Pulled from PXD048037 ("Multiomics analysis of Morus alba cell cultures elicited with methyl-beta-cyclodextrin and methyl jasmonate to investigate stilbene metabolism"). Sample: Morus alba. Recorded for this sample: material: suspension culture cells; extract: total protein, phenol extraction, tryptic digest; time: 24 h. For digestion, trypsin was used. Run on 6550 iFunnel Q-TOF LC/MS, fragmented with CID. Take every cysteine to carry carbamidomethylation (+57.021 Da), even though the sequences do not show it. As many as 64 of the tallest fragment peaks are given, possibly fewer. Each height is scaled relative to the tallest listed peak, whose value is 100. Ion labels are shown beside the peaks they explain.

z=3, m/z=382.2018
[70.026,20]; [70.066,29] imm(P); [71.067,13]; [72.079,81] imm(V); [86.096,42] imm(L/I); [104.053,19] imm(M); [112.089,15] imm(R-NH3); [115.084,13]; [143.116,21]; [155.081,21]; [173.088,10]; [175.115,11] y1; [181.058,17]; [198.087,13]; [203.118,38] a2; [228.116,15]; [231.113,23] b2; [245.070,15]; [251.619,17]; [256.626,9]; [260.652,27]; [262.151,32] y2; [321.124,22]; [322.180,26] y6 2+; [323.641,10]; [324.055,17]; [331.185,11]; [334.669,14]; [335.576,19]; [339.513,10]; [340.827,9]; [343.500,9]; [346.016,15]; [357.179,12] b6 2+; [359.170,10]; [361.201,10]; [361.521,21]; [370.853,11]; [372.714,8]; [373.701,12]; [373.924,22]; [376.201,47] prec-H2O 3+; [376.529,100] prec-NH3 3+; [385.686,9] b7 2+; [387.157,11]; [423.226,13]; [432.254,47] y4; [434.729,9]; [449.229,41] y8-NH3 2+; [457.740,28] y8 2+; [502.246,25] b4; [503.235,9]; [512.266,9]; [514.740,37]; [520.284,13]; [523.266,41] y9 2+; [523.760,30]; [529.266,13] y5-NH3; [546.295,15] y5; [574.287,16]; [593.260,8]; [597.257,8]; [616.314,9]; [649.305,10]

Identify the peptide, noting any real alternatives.
VMRDPNGISR, very strong